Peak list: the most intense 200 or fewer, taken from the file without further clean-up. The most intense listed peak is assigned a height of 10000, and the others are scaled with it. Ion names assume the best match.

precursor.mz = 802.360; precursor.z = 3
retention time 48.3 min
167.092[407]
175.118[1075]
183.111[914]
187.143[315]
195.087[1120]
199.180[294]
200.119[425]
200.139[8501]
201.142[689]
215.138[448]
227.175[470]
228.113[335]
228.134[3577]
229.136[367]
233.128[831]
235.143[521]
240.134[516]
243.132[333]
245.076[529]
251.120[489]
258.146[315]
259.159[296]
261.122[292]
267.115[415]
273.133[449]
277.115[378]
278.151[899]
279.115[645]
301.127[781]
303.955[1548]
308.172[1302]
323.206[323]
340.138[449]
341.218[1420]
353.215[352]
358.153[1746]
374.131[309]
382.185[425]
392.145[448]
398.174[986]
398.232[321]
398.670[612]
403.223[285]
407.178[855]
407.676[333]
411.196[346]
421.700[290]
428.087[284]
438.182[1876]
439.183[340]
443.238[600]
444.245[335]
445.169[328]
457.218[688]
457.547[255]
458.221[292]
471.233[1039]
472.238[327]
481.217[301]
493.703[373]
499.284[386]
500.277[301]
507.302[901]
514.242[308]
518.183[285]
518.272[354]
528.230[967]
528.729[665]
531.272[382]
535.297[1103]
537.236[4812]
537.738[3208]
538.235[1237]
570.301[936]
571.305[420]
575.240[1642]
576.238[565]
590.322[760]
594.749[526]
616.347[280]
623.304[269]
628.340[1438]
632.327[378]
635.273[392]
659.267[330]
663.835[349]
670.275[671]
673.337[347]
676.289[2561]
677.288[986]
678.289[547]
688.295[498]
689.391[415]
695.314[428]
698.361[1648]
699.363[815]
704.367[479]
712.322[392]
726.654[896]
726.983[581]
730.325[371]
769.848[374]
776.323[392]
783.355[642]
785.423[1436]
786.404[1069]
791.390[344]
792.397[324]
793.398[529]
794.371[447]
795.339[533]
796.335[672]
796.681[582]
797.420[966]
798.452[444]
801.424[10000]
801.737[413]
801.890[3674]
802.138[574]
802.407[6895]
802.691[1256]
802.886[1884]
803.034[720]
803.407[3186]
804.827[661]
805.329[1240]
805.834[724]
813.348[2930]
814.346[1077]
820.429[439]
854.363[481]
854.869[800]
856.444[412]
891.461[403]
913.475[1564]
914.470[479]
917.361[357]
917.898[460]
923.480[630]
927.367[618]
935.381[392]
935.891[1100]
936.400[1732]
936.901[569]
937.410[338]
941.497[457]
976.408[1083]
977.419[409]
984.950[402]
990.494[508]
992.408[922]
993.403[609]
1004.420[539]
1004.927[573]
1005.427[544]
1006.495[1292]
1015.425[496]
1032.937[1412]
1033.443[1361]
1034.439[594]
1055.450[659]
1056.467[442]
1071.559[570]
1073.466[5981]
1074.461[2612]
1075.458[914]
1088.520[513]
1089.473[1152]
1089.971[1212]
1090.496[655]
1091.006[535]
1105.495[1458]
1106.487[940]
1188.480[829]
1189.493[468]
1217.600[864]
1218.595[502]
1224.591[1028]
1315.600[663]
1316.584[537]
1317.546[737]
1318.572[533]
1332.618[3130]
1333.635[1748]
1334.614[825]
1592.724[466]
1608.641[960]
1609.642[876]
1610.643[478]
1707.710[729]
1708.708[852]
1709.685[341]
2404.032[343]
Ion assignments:
  278.151 y2
  438.182 y3
  575.240 y4
  676.289 y5
  813.348 y6
  407.178 y6^2+
  976.408 y7
  1073.466 y8
  537.236 y8^2+
  1188.480 y9
  594.749 y9^2+
  1317.546 y10
  659.267 y10^2+
  776.323 y12^2+
  1608.641 y13
  804.827 y13^2+
  1707.710 y14
  854.363 y14^2+
  935.891 y15^2+
  1004.420 y16^2+
  1032.937 y17^2+
  1089.473 y18^2+
  726.654 y18^3+
  228.134 b2
  341.218 b3
  398.232 b4
  535.297 b5
  698.361 b6
  797.420 b7
  941.497 b9
  1217.600 b11
  1332.618 b12
  1592.724 b14
  261.122 y2-NH3
  795.339 y6-H2O
  796.335 y6-NH3
  398.174 y6-H2O^2+
  398.670 y6-NH3^2+
  1055.450 y8-H2O
  528.230 y8-H2O^2+
  927.367 y15-NH3^2+
  323.206 b3-H2O
  518.272 b5-NH3
  923.480 b9-H2O
  1315.600 b12-NH3
  200.139 a2
  507.302 a5
  796.681 parent-NH3^3+
  167.092 internal-GH-CO
  195.087 internal-GH
  199.180 internal-IL-CO
  227.175 internal-IL
  245.076 internal-ED
  273.133 internal-HY-CO
  277.115 internal-FE
  301.127 internal-HY
  308.172 internal-LGH
  358.153 internal-GHY
  374.131 internal-FED-H2O
  392.145 internal-FED
  457.218 internal-GHYV
  471.233 internal-LGHY
  201.142 a2 M+1
  229.136 b2 M+1
  407.676 y6^2+ M+1
  439.183 y3 M+1
  458.221 internal-GHYV M+1
  472.238 internal-LGHY M+1
  528.729 y8-H2O^2+ M+1
  537.738 y8^2+ M+1
  538.235 y8^2+ M+2
  576.238 y4 M+1
  677.288 y5 M+1
  678.289 y5 M+2
  699.363 b6 M+1
  726.983 y18^3+ M+1
  805.329 y13^2+ M+1
  805.834 y13^2+ M+2
  814.346 y6 M+1
  854.869 y14^2+ M+1
  936.400 y15^2+ M+1
  936.901 y15^2+ M+2
  937.410 y15^2+ M+3
  977.419 y7 M+1
  1004.927 y16^2+ M+1
  1005.427 y16^2+ M+2
  1033.443 y17^2+ M+1
  1074.461 y8 M+1
  1075.458 y8 M+2
  1089.971 y18^2+ M+1
  1189.493 y9 M+1
  1218.595 b11 M+1
  1609.642 y13 M+1
  1610.643 y13 M+2
  1708.708 y14 M+1
Proposed sequence: NILGHYVGSFEDPYHTHC[+57.0215]MK [very likely]
Modifications: carbamidomethylation on C18; Chemical formula: C107H153N29O31S2; Calculated monoisotopic mass: 2404.0729 Da; Share of listed intensity explained: 57%; Bond coverage: 17 of 19; Source protein: Nebulin (Neb, A0A571BF58); Species: Mus musculus; Measured neutral mass: 2404.058 Da

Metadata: Sample from Mus musculus. Peptides were produced with trypsin as the protease. Instrument = Q Exactive HF; fragmentation = HCD.